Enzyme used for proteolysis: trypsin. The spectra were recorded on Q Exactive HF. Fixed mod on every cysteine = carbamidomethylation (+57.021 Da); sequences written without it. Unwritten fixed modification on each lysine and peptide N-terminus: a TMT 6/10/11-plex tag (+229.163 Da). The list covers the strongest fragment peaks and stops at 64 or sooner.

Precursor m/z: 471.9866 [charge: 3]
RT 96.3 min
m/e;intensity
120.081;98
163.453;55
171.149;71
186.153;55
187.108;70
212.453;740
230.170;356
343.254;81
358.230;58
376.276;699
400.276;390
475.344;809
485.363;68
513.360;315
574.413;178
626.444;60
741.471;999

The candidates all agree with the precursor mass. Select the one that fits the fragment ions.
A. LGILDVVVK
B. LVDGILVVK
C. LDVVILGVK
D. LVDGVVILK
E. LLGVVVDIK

A, LGILDVVVK. b and y ions matched to peaks: 8 for A, 4 for B, 3 for C, 2 for D and 3 for E.

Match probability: 99%
Marked peaks: 230.170 is tag ion, 343.254 is b(1)+, 376.276 is y(1)+, 400.276 is b(2)+, 475.344 is y(2)+, 485.363 is a(3)+, 513.360 is b(3)+, 574.413 is y(3)+, 626.444 is b(4)+, 741.471 is b(5)+